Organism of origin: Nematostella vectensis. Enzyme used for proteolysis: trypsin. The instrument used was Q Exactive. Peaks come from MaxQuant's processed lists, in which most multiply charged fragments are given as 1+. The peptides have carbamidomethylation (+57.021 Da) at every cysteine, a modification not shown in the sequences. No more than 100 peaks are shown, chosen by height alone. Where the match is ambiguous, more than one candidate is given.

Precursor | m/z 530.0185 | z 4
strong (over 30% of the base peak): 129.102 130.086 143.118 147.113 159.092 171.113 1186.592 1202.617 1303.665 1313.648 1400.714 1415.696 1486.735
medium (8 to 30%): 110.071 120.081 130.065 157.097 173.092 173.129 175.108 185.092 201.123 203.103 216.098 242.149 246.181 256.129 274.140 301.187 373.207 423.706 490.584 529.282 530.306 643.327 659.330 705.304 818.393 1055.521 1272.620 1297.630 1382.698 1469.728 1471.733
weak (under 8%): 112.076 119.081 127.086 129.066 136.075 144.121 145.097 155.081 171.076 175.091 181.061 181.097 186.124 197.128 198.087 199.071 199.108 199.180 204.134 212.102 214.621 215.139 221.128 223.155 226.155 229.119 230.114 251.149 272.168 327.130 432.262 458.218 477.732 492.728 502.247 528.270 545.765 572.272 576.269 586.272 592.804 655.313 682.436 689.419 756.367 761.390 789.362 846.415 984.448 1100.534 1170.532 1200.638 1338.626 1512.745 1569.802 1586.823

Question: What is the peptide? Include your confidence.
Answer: TTAVESQPTFEEDRPKPGK
Chance of being right: 99%

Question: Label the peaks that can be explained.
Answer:
imm F: 120.081
y(1)-H2O: 129.102
y(1)-NH3: 130.086
y(1): 147.113
a(2): 175.108
b(2)-H2O: 185.092
y(2)-H2O: 186.124
b(2): 203.103
y(2): 204.134
b(3)-H2O: 256.129
b(3): 274.140
y(3): 301.187
b(4): 373.207
b(5): 502.247
y(10)-H2O++: 592.804
y(11)-H2O++: 643.327
y(6): 682.436
y(10): 1202.617
y(11): 1303.665
y(12)-H2O: 1382.698
y(12): 1400.714

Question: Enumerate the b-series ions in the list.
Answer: b2, b3, b4 and b5.

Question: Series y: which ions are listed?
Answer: y1, y2, y3, y6, y10, y11 and y12.